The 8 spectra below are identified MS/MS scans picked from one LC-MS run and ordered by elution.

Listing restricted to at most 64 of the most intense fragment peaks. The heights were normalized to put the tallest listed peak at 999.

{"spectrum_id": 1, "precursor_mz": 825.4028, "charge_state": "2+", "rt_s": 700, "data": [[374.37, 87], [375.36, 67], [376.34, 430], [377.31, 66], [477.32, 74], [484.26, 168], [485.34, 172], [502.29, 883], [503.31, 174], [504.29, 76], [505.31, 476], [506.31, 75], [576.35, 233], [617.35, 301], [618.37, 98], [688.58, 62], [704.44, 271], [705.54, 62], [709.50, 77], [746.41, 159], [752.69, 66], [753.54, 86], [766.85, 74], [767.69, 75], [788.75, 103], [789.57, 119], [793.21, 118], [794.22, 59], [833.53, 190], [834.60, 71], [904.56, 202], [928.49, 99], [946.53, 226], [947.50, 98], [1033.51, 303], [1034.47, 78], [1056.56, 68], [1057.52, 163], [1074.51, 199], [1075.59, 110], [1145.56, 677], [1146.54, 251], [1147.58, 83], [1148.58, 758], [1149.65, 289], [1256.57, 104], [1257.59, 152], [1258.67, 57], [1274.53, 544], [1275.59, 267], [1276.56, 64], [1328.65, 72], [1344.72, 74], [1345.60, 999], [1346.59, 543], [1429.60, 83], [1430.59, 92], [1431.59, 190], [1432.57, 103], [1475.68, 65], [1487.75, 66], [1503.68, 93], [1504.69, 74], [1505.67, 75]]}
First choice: [iTRAQ8plex]-AEAQEAEDQQAR - 99%
What each peak is: y3 at 374.37; y4 at 502.29; y5 at 617.35; y6 at 746.41; y8 at 946.53; y9 at 1074.51; y10 at 1145.56; y11 at 1274.53; b1 at 376.34; b2 at 505.31; b3 at 576.35; b4 at 704.44; b5 at 833.53; b6 at 904.56; b7 at 1033.51; b8 at 1148.58; b11 at 1475.68; y4-H2O at 484.26; y4-NH3 at 485.34; y8-H2O at 928.49; y9-H2O at 1056.56; y9-NH3 at 1057.52; y11-H2O at 1256.57; y11-NH3 at 1257.59; a2 at 477.32; b1 M+1 at 377.31; y4 M+1 at 503.31; b2 M+1 at 506.31; y5 M+1 at 618.37; b4 M+1 at 705.54; b5 M+1 at 834.60; y8 M+1 at 947.50; b7 M+1 at 1034.47; y9 M+1 at 1075.59; y10 M+1 at 1146.54; b8 M+1 at 1149.65; y11 M+1 at 1275.59

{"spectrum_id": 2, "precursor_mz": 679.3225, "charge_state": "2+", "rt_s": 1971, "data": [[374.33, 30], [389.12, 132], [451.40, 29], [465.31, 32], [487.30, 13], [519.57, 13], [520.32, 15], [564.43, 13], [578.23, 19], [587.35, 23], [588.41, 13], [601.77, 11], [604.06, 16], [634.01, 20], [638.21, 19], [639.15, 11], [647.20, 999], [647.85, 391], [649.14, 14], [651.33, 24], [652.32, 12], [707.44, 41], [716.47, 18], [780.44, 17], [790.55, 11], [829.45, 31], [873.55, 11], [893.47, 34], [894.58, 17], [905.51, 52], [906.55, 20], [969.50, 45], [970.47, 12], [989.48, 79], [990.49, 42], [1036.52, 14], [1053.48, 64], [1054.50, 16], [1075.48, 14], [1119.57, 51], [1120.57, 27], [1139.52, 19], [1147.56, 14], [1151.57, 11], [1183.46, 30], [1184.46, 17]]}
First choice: [iTRAQ8plex]-C[Carbamidomethyl]LEM[Oxidation]DVDR - 90%
What each peak is: y3 at 389.12; y5 at 651.33; y7 at 893.47; b1 at 465.31; b3 at 707.44; b5 at 969.50; b7 at 1183.46; y5 M+1 at 652.32; y7 M+1 at 894.58; b5 M+1 at 970.47; b7 M+1 at 1184.46

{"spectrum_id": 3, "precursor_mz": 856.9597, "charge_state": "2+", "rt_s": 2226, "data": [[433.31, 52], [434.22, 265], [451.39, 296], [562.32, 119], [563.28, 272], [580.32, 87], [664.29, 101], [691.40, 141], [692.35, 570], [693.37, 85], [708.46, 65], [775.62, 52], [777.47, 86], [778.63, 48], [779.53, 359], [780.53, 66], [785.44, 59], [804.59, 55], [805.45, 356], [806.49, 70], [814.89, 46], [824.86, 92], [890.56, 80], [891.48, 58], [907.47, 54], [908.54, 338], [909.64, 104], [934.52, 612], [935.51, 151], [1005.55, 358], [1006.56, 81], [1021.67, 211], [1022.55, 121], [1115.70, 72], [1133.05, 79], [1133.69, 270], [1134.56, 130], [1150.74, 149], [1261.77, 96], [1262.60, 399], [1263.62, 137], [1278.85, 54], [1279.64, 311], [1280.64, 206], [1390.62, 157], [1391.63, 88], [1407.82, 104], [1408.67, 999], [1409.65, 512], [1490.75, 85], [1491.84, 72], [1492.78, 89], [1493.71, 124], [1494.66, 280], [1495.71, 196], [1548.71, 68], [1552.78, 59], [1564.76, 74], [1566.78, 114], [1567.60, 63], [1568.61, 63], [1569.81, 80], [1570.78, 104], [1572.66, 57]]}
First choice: [iTRAQ8plex]-EEEIEAQEK[iTRAQ8plex] - 99%
What each peak is: y1 at 451.39; y2 at 580.32; y3 at 708.46; y4 at 779.53; y5 at 908.54; y6 at 1021.67; y7 at 1150.74; y8 at 1279.64; b1 at 434.22; b2 at 563.28; b3 at 692.35; b4 at 805.45; b5 at 934.52; b6 at 1005.55; b7 at 1133.69; b8 at 1262.60; y1-H2O at 433.31; y2-H2O at 562.32; y3-NH3 at 691.40; y5-H2O at 890.56; y8-H2O at 1261.77; b7-H2O at 1115.70; a3 at 664.29; a4 at 777.47; b3 M+1 at 693.37; y4 M+1 at 780.53; b4 M+1 at 806.49; y5 M+1 at 909.64; b5 M+1 at 935.51; b6 M+1 at 1006.56; y6 M+1 at 1022.55; b7 M+1 at 1134.56; b8 M+1 at 1263.62; y8 M+1 at 1280.64

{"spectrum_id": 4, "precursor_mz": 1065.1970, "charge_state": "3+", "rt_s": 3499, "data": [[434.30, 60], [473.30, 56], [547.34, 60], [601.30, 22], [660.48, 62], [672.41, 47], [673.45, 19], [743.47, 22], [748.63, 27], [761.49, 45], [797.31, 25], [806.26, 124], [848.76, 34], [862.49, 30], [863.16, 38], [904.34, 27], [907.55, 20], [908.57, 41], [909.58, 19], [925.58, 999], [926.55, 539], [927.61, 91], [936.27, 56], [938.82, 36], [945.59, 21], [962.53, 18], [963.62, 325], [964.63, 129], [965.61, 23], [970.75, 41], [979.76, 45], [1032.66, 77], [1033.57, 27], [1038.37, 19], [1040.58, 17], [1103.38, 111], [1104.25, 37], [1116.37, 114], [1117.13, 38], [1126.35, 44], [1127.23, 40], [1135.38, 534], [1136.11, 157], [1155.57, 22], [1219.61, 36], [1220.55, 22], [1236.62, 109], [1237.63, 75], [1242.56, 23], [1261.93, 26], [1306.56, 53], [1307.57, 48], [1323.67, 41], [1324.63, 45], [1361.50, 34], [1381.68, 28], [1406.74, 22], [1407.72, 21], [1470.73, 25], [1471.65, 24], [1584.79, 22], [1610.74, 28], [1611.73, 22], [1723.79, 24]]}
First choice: [iTRAQ8plex]-ELLTSDSPPHNDIM[Oxidation]SPVDPGVAQPNSR - 99%
What each peak is: y4 at 473.30; y5 at 601.30; y6 at 672.41; y9 at 925.58; y10 at 1040.58; y12 at 1236.62; y13 at 1323.67; y14 at 1470.73; y21++ at 1116.37; b1 at 434.30; b2 at 547.34; b3 at 660.48; b4 at 761.49; b6 at 963.62; b10 at 1381.68; b11++ at 748.63; b12 at 1610.74; b13 at 1723.79; b13++ at 862.49; b15++ at 979.76; b18++ at 1135.38; y9-NH3 at 908.57; y12-NH3 at 1219.61; b4-H2O at 743.47; b6-H2O at 945.59; b7-H2O at 1032.66; b12++ or y23-NH3+++ at 806.26; y6 M+1 at 673.45; y9-NH3 M+1 at 909.58; y9 M+1 at 926.55; b6 M+1 at 964.63; b7-H2O M+1 at 1033.57; y12-NH3 M+1 at 1220.55; y12 M+1 at 1237.63; y14 M+1 at 1471.65; b12 M+1 at 1611.73

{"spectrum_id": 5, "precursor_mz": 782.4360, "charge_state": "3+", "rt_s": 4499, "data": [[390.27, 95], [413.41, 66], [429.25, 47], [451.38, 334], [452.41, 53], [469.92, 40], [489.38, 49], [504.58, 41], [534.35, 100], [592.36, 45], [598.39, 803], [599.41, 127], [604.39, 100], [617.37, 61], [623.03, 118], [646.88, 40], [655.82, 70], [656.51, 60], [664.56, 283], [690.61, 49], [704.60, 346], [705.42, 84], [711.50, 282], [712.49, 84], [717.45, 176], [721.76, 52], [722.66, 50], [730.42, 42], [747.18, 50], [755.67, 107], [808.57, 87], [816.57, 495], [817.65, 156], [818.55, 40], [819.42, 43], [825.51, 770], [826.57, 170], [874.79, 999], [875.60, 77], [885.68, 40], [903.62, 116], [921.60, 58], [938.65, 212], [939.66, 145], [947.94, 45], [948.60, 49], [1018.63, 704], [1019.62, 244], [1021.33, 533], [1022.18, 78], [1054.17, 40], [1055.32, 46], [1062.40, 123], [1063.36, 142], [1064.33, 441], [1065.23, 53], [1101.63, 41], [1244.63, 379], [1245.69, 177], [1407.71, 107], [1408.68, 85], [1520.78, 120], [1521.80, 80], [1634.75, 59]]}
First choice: [iTRAQ8plex]-ALDLVSDPEYINLM[Oxidation]K[iTRAQ8plex] - 99%
What each peak is: y1 at 451.38; y2 at 598.39; y3 at 711.50; y4 at 825.51; y4++ at 413.41; y5 at 938.65; y5++ at 469.92; y6 at 1101.63; y8++ at 664.56; b2 at 489.38; b3 at 604.39; b4 at 717.45; b5 at 816.57; b6 at 903.62; b7 at 1018.63; b9 at 1244.63; b9++ at 623.03; b10 at 1407.71; b10++ at 704.60; b11 at 1520.78; b13++ at 874.79; y4-NH3 at 808.57; y5-NH3 at 921.60; b6-H2O at 885.68; y1 M+1 at 452.41; y2 M+1 at 599.41; y3 M+1 at 712.49; b5 M+1 at 817.65; y4 M+1 at 826.57; y5 M+1 at 939.66; b7 M+1 at 1019.62; b9 M+1 at 1245.69; b10 M+1 at 1408.68; b11 M+1 at 1521.80

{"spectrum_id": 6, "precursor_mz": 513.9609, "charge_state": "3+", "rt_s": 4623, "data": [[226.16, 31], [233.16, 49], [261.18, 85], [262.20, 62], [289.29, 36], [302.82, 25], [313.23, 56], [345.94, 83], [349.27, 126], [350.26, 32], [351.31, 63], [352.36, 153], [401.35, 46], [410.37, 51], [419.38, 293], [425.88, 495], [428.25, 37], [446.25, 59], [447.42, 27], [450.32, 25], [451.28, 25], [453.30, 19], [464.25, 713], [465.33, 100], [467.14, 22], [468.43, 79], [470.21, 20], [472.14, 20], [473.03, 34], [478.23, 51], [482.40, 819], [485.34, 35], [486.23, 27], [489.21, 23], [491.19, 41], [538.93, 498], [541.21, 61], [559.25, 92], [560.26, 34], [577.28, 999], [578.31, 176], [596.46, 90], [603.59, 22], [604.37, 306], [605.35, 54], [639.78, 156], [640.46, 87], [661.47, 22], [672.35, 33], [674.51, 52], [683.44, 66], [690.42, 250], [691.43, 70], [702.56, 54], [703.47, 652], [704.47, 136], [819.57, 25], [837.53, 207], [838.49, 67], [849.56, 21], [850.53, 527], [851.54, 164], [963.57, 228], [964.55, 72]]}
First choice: [iTRAQ8plex]-ADLVFIIDSSR - 99%
What each peak is: y3 at 349.27; y4 at 464.25; y5 at 577.28; y5++ at 289.29; y6 at 690.42; y6++ at 345.94; y7 at 837.53; y7++ at 419.38; b3 at 604.37; b4 at 703.47; b4++ at 352.36; b5 at 850.53; b5++ at 425.88; b6 at 963.57; b6++ at 482.40; b7++ at 538.93; b8++ at 596.46; b9++ at 639.78; b10++ at 683.44; y4-H2O at 446.25; y3 M+1 at 350.26; y4 M+1 at 465.33; y5 M+1 at 578.31; b3 M+1 at 605.35; y6 M+1 at 691.43; b4 M+1 at 704.47; y7 M+1 at 838.49; b5 M+1 at 851.54; b6 M+1 at 964.55

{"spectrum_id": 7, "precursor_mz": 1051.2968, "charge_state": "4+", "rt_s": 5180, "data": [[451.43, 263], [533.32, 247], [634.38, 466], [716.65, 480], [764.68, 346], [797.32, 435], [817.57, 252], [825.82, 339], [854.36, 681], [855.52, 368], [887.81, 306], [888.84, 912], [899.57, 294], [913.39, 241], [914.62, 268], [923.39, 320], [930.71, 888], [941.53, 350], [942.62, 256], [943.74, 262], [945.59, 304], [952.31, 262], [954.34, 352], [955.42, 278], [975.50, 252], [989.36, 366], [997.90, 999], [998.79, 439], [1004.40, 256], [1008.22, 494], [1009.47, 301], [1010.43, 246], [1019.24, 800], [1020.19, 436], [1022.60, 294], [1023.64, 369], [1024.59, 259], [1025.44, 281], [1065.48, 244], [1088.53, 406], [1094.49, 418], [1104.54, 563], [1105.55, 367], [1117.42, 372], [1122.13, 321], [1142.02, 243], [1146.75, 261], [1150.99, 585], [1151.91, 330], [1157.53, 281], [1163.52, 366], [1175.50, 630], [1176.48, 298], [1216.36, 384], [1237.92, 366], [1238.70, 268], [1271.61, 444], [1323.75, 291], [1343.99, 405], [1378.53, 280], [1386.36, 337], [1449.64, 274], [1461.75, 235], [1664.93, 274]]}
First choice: [iTRAQ8plex]-ALTQVLSQANTGGVQSTLLLNNEGSLLAYSGYGDTDAR - 90%
What each peak is: y6 at 634.38; y7 at 797.32; y8 at 854.36; y9 at 941.53; y10 at 1104.54; y11 at 1175.50; y20++ at 1065.48; y27++ at 1386.36; b5 at 817.57; b6 at 930.71; b19++ at 1094.49; b20++ at 1150.99; y11-H2O at 1157.53; y8 M+1 at 855.52; y9 M+1 at 942.62; y10 M+1 at 1105.55; y11 M+1 at 1176.48

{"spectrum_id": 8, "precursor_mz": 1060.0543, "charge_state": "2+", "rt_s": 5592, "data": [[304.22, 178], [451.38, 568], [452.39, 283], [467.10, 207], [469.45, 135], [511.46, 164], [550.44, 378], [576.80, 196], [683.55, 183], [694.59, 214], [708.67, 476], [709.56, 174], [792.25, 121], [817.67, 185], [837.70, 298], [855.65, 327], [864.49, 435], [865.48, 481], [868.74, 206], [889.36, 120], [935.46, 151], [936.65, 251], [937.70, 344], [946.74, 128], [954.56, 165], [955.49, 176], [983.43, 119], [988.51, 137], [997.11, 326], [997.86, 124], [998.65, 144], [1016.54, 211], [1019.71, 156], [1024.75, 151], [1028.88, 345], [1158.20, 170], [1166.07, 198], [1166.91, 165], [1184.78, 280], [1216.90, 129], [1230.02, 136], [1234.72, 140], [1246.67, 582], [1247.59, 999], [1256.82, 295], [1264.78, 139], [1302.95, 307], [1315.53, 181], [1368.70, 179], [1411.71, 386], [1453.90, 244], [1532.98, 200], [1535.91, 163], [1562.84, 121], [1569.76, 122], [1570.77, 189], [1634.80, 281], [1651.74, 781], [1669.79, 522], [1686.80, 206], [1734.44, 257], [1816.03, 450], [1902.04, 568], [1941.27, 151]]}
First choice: [Acetyl]-M[Oxidation]NYVGQLAETVFGTVK[iTRAQ8plex] - 99%
What each peak is: y1 at 451.38; y2 at 550.44; y4 at 708.67; y5 at 855.65; y6 at 954.56; y8 at 1184.78; y14 at 1816.03; b2 at 304.22; b3 at 467.10; b7 at 864.49; b8 at 935.46; b11 at 1264.78; b12 at 1411.71; b14 at 1569.76; y6-H2O at 936.65; y12-H2O at 1535.91; b11-H2O at 1246.67; b11-NH3 at 1247.59; y4 M+1 at 709.56

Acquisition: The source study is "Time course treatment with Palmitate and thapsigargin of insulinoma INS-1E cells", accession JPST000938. The sample comes from Rattus rattus. Sample conditions: material: INS-1E insulinoma cells; strain: INS-1E. Proteins were cut into peptides with trypsin. Instrument and fragmentation method: LTQ Orbitrap Velos, CID. Fragment masses are of low resolution, good to about 0.5 m/z.